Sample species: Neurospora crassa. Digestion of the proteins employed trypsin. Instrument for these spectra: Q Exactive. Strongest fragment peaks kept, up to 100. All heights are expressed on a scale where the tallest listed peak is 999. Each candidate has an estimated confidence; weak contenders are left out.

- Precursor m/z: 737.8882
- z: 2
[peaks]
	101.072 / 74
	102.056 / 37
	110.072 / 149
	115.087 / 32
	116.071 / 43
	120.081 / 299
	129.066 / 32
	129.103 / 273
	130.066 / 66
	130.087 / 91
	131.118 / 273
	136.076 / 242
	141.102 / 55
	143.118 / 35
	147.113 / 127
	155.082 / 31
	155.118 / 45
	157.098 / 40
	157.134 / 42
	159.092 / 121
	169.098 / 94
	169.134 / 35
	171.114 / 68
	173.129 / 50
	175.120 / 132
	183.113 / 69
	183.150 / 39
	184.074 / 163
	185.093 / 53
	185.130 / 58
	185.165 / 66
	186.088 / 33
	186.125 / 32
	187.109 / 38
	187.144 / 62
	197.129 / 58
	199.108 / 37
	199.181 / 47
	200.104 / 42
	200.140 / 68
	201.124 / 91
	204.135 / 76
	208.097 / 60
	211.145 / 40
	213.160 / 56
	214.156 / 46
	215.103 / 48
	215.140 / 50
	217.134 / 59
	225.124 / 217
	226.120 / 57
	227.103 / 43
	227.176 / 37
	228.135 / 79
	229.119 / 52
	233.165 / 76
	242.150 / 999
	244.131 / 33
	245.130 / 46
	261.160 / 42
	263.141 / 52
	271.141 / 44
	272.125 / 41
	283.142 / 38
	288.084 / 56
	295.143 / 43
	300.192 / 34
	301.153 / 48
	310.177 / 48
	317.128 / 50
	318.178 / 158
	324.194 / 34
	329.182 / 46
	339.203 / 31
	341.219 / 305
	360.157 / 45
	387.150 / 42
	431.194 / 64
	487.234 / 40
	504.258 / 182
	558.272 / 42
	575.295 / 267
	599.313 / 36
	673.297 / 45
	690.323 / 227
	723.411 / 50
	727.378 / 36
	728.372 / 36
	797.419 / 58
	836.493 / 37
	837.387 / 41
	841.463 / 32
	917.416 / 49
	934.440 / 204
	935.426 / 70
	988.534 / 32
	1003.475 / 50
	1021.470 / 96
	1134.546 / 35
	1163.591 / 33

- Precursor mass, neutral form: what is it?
  Neutral mass = 2 × (m/z − 1.00728) = 1473.762 Da.

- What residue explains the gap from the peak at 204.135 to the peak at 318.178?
  gap=114.043; residue=asparagine (N); residue mass=114.043

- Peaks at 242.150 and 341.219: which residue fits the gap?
  Taking the difference yields 99.069, in agreement with valine (V), residue mass 99.068.

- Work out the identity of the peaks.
  Q immonium 101.072, F immonium 120.081, y(1)-H2O 129.103, y(1)-NH3 130.087, y(1) 147.113, internal SP-CO 157.098, W immonium 159.092, internal LS-CO 173.129, internal LS-H2O 183.113, internal SP 185.093, internal VL-CO 185.165, y(2)-H2O 186.125, y(2)-NH3 187.109, internal QV-CO 200.140, internal LS 201.124, y(2) 204.135, internal VL 213.160, a(2) 214.156, internal PF-CO 217.134, b(2)-NH3 225.124, internal QV 228.135, b(2) 242.150, internal PF 245.130, internal VLS 300.192, y(3)-NH3 301.153, y(3) 318.178, b(3)-NH3 324.194, b(3) 341.219, internal PFN(+0.98) 360.157, internal PFN(+0.98)A 431.194, y(4)-NH3 487.234, y(4) 504.258, y(5)-NH3 558.272, y(5) 575.295, y(6)-NH3 673.297, y(6) 690.323, y(7) 837.387, y(8)-NH3 917.416, y(8) 934.440, y(9)-H2O 1003.475, y(9) 1021.470

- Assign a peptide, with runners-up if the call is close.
  LQVLSPFN(+0.98)AWNGK
Confidence: almost certain, 99%